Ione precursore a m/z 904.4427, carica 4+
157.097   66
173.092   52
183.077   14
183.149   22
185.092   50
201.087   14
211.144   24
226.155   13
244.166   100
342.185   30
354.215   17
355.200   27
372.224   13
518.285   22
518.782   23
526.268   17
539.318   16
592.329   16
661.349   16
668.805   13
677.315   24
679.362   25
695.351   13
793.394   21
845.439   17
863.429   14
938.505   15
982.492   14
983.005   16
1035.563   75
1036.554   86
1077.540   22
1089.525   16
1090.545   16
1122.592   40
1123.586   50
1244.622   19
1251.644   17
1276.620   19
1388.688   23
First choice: EAPSPLMIHSPQM[+15.9949]SQFQSLTHQ[+0.9840]SPPQQNVQPK (confidence 0.40); else EAPSPLMIHSPQM[+15.9949]SQFQSLTHQSPPQQN[+0.9840]VQPK (confidence 0.20); else EAPSPLMIHSPQM[+15.9949]SQFQSLTHQSPPQQ[+0.9840]NVQPK (confidence 0.10); else EAPSPLMIHSPQM[+15.9949]SQFQSLTHQSPPQ[+0.9840]QNVQPK (confidence 0.10)
These differ only in where the modification sits.
Precursor neutral mass: 3613.742 Da
Fragment assignments, assuming the first:
int PS-CO: 157.097
a2: 173.092
b2-H2O: 183.077
int PL-CO: 183.149
int PS: 185.092
b2: 201.087
int PL: 211.144
y2-H2O: 226.155
y2: 244.166
int PLM: 342.185
y3-H2O: 354.215
y3-NH3: 355.200
y3: 372.224
y9(2+): 518.285
y9(2+) M+1: 518.782
int PSPLM: 526.268
int PLMIH: 592.329
int PLMIHS: 679.362
int PQQNVQ: 695.351
y14-NH3(2+): 793.394
y15(2+): 845.439
y8: 938.505
y17(2+): 983.005
y9: 1035.563
y28(3+): 1077.540
y19(2+): 1090.545
y10: 1122.592
y10 M+1: 1123.586
y22-CH4SO(2+): 1244.622
y11: 1251.644
y22(2+): 1276.620
y12: 1388.688

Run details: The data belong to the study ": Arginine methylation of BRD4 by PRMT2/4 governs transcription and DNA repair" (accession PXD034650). The analysed material came from Homo sapiens. Experimental condition: strain: HEK293T; material: Myc-BRD4 immunoprecipitate gel band; genotype: overexpression of Myc-BRD4. Digestion of the proteins employed trypsin. The mass spectrometer used was Orbitrap Fusion Lumos, with HCD as the fragmentation method.